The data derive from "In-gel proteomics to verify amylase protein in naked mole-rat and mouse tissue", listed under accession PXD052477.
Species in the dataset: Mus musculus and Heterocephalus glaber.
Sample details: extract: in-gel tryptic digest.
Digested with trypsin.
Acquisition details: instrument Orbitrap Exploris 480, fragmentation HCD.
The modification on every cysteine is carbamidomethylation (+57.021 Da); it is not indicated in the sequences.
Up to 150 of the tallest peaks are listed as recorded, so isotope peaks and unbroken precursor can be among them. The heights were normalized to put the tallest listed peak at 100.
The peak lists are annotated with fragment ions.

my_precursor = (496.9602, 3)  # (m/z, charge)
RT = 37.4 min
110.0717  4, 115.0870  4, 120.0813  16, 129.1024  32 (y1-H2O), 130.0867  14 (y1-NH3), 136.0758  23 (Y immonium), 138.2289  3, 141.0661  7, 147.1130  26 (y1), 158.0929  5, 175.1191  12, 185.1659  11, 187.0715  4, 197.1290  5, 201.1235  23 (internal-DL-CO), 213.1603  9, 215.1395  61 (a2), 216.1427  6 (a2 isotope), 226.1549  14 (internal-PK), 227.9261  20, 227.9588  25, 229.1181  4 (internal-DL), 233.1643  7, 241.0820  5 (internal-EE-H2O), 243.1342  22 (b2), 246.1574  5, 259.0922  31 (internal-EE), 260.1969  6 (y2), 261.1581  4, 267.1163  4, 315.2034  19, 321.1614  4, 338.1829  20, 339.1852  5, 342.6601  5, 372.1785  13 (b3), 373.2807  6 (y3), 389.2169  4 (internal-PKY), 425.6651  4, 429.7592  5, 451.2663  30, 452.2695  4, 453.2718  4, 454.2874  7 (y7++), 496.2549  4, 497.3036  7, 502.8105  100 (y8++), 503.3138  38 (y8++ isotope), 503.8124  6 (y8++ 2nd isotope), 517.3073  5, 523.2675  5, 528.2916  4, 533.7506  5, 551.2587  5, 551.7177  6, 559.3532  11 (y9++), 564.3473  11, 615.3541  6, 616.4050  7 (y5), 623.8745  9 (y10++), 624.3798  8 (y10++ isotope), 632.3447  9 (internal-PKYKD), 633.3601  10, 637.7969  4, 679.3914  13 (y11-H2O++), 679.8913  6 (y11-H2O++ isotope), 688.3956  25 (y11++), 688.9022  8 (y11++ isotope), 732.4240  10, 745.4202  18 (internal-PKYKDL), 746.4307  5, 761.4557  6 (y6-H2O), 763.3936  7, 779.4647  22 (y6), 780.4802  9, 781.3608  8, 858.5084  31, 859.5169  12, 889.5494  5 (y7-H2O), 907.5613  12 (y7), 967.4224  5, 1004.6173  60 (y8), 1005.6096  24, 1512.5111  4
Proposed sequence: LEEIPKYKDLLK
Chance of being right: 99%
Modified residues: none | Chemical formula: C70H117N15O20 | Backbone bonds with an ion: 10 of 11 | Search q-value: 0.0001